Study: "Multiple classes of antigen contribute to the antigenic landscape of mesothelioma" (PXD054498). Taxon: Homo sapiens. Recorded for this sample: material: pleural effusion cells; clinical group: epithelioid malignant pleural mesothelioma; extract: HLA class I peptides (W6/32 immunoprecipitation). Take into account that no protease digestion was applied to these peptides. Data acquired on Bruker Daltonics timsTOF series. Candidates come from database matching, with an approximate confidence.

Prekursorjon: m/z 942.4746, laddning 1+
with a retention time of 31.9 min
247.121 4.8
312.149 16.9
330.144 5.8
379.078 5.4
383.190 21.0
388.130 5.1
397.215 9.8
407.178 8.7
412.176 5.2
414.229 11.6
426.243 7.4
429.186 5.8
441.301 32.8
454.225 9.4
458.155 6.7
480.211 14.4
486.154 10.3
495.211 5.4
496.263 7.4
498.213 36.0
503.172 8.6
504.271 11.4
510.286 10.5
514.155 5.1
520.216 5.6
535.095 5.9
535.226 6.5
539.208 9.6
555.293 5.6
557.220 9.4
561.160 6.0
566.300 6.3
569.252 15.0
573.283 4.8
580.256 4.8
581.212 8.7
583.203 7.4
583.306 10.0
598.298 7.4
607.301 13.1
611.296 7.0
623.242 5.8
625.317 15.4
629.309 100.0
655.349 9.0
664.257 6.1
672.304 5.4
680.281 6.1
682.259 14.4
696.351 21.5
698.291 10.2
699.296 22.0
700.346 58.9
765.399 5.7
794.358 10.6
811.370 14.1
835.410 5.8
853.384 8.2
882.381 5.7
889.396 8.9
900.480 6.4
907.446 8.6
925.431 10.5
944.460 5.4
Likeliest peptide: IEAPVDADL
Assignment confidence: very strong, 99%
Elemental formula: C41H67N9O16; Theoretical neutral mass: 941.4706 Da; Error: -3.5 ppm; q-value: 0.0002; Stretches of unproven order: I1-E2, P4-V5
Peaks accounted for:
mz,ion
247.121,y2
312.149,int. PVD
383.190,int. APVD
498.213,int. PVDAD
510.286,b5
607.301,b6-H2O
611.296,y6-H2O
625.317,b6
629.309,y6
696.351,b7
700.346,y7
811.370,b8
925.431,precursor-NH3